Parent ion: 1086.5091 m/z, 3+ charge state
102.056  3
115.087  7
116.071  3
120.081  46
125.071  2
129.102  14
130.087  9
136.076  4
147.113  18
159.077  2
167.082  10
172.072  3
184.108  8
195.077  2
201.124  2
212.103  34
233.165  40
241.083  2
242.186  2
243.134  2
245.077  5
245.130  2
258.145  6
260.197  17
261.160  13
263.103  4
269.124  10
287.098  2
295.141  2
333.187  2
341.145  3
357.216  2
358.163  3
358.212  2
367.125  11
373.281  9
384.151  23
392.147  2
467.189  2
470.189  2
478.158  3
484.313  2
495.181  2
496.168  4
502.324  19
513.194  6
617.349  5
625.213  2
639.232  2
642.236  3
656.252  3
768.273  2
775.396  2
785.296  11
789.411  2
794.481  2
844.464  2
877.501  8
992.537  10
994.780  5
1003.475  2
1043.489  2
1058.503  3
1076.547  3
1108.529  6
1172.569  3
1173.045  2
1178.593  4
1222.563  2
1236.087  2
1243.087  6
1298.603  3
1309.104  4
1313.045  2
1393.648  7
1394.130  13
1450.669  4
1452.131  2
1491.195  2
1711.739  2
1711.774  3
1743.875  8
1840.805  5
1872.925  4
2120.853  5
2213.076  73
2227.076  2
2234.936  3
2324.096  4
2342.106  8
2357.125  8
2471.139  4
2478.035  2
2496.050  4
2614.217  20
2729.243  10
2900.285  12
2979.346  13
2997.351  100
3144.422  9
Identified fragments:
  147.113 y1 +K
  260.197 y2 +L
  373.281 y3 +L
  502.324 y4 +E
  617.349 y5 +D
  877.501 y7 +LF
  992.537 y8 +D
  1743.875 y14
  1872.925 y15 +E
  1058.503 y17(2+) +NE
  2213.076 y18 +P
  2342.106 y19 +E
  1243.087 y20(2+) +E(me)
  2614.217 y21 +E
  2729.243 y22 +D
  1393.648 y23(2+) +G
  2900.285 y24 +N
  1450.669 y24(2+)
  2997.351 y25 +P
  3144.422 y26 +F
  261.160 b2 +IF
  358.212 b3 +P
  129.102 y1-H2O
  130.087 y1-NH3
  242.186 y2-H2O
  484.313 y4-H2O
  2324.096 y19-H2O
  1298.603 y21-H2O(2+)
  2979.346 y25-H2O
  233.165 a2
  172.072 NG internal
  184.108 PN-CO internal
  212.103 PN internal
  243.134 EL internal
  245.077 DE internal
  245.130 FP internal
  263.103 FD internal
  269.124 PNG internal
  287.098 NGD internal
  341.145 EPN internal
  358.163 DEL internal
  384.151 PNGD internal
  392.147 FDE internal
  470.189 EPNE internal
  513.194 PNGDE internal
  656.252 PNGDEE(me) internal
  102.056 imm(E)
  120.081 imm(F)
  136.076 imm(Y)
Best hit: IFPNGDEE(me)EPNEEGLRFYDDLFDELLK (confidence 45%); alternatively IFPNGDE(me)EEPNEEGLRFYDDLFDELLK (confidence 35%); alternatively IFPNGD(me)EEEPNEEGLRFYDDLFDELLK (confidence 5%); alternatively something else (confidence 15%)
Protein: Aryl-phospho-beta-D-glucosidase BglH (bglH, P40740); Position in protein: 92-118; Neutral mass: 3256.505 Da

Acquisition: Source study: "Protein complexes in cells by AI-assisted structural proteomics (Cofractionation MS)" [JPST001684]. Source species: Bacillus subtilis subsp. subtilis str. 168. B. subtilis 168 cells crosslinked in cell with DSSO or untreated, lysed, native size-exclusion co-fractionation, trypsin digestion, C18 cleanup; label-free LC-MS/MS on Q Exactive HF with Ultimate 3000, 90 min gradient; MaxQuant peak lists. Recorded for this sample: strain: 168. Proteins were cut into peptides with trypsin.